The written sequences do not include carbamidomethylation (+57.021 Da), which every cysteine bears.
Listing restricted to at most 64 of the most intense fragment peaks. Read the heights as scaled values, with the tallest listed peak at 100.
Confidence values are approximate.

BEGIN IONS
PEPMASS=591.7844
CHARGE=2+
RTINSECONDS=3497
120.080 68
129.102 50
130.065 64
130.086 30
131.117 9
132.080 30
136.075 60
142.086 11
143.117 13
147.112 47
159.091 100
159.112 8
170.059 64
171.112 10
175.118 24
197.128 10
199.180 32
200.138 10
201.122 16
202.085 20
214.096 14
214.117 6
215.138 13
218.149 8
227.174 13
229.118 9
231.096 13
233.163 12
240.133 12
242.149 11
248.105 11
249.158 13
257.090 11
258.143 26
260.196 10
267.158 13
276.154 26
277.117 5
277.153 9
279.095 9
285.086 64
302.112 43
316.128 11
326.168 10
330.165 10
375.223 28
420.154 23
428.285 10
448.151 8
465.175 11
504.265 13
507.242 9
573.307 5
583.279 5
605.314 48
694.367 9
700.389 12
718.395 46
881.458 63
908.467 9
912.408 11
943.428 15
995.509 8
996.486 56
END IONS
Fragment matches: [(129.102, "y1-H2O"), (130.086, "y1-NH3"), (136.075, "immonium Y"), (147.112, "y1"), (159.091, "immonium W"), (197.128, "internal-LT-H2O"), (201.122, "internal-Q[+0.9840]V-CO"), (215.138, "internal-LT"), (229.118, "internal-Q[+0.9840]V"), (231.096, "internal-TQ[+0.9840]"), (249.158, "internal-YL-CO"), (258.143, "y2-H2O"), (276.154, "y2"), (277.153, "internal-YL"), (279.095, "internal-DY"), (302.112, "b2"), (330.165, "internal-TQ[+0.9840]V"), (375.223, "y3"), (465.175, "b3"), (504.265, "y4"), (507.242, "internal-YLTQ[+0.9840]"), (605.314, "y5"), (700.389, "y6-H2O"), (718.395, "y6"), (881.458, "y7"), (996.486, "y8")]
Leading candidate: WDYLTQ[+0.9840]VEK [99%]
Elemental formula: C55H79N11O18 | Monoisotopic mass: 1181.5605 Da | Share of listed intensity explained: 53% | Cleavages seen: 8 of 8 | Protein: Calcyclin-binding protein (CACYBP, Q9HB71) | Measured neutral mass: 1181.554 Da

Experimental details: Sample from Homo sapiens. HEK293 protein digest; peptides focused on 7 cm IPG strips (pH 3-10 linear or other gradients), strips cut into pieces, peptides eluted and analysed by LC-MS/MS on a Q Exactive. Enzymatic digestion was performed using trypsin. Fragmented by HCD.